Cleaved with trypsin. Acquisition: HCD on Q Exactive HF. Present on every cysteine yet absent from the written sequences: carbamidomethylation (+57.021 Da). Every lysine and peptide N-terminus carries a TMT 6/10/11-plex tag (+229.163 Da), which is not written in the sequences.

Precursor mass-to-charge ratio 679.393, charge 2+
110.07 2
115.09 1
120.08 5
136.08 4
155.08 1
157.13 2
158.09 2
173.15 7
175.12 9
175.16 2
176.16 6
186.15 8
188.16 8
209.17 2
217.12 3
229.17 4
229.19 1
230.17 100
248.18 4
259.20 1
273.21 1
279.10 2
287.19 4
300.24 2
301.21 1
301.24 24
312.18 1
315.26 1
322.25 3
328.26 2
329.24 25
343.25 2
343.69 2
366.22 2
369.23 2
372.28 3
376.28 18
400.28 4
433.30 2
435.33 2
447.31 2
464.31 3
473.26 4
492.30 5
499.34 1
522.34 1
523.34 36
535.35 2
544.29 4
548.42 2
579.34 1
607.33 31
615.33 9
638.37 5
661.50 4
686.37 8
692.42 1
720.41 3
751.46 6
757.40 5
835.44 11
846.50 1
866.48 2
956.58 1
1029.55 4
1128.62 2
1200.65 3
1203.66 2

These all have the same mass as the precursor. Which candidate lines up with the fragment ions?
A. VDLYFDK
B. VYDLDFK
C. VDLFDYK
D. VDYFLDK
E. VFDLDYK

B (VYDLDFK). The b and y ion matches total 5 for A, 11 for B, 3 for C, 5 for D and 3 for E.

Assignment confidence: very high, 99%
What each peak is:
ion	m/z
Imm-F	120.08
Imm-Y	136.08
whole tag	230.17
int. YD	279.10
a1	301.24
b1	329.24
y1	376.28
a2	464.31
b2	492.30
y2	523.34
a3	579.34
b3	607.33
y3	638.37
a4	692.42
b4	720.41
y4	751.46
b5	835.44
y5	866.48
y6	1029.55
Probable co-eluting peptide: AGDAAAALAADGPLM[Oxidation]ALHR (3+, m/z 679.70): y1 175.12, y2 312.18, b3 473.26, b4 544.29, b5 615.33, b6 686.37, b7 757.40